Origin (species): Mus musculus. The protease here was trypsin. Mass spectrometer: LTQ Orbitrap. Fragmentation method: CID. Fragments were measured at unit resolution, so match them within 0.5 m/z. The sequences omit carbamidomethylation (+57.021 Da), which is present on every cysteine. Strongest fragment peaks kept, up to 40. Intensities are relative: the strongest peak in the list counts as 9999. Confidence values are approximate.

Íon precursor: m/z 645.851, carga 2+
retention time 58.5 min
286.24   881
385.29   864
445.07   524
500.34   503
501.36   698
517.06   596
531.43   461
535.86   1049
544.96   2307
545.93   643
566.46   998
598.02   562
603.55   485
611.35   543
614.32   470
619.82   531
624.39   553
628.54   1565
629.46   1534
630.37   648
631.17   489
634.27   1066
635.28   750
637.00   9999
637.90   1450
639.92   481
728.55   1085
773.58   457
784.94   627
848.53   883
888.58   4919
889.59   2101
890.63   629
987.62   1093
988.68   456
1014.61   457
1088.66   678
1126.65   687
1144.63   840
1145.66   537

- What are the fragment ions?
  501.36 y4, 629.46 y5 +Q, 728.55 y6 +V, 888.58 y7 +C, 987.62 y8 +V, 1088.66 y9 +T, 544.96 y9^2, 1144.63 b10, 611.35 y5-H2O, 535.86 y9-H2O^2, 286.24 b3-H2O, 385.29 b4-H2O, 1014.61 b9-NH3, 1126.65 b10-H2O, 634.27 a6, 637.00 parent-H2O^2, 630.37 y5+i, 889.59 y7+i, 988.68 y8+i, 1145.66 b10+i

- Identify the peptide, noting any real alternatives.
  MATVCVQQLLK
Estimated confidence: near certain

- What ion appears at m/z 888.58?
  What appears at m/z 888.58 is y7, namely the last 7 residues (CVQQLLK), charge 1+.

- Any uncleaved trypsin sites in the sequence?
  It has none.